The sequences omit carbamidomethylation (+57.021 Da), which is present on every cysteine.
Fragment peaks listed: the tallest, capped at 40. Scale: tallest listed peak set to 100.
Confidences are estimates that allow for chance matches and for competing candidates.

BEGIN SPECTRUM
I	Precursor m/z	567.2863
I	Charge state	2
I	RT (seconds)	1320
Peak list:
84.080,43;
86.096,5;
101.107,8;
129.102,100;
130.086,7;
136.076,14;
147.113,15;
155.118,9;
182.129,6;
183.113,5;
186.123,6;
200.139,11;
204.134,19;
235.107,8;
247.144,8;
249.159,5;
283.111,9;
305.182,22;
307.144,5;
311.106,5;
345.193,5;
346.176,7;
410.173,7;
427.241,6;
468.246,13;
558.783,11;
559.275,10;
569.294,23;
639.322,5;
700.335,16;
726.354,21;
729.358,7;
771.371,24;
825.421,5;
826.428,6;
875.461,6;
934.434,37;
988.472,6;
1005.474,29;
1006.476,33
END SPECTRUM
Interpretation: KAYAMTYTGK [99%]
Elemental formula: C51H80N12O15S
Mass error: -0.6 ppm
Explained intensity: 77%
Precursor neutral mass: 1132.558 Da
Stretches of unproven order: none
Identified fragments: 147.11 = y1; 204.13 = y2; 305.18 = y3; 468.25 = y4; 569.29 = y5; 700.34 = y6; 771.37 = y7; 934.43 = y8; 1005.47 = y9; 200.14 = b2; 129.10 = y1-H2O; 130.09 = y1-NH3; 186.12 = y2-H2O; 182.13 = b2-H2O; 183.11 = b2-NH3; 345.19 = b3-H2O; 346.18 = b3-NH3; 101.11 = a1; 235.11 = int AY; 84.08 = immonium K-NH3; 136.08 = immonium Y; 1006.48 = y9 M+1

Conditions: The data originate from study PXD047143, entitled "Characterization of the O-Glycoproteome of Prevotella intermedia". Sample source (organism): Prevotella intermedia ATCC 25611 = DSM 20706. Sample conditions: strain: ATCC 25611. The protease used was trypsin. Measurements were performed with Orbitrap Fusion Lumos as the instrument.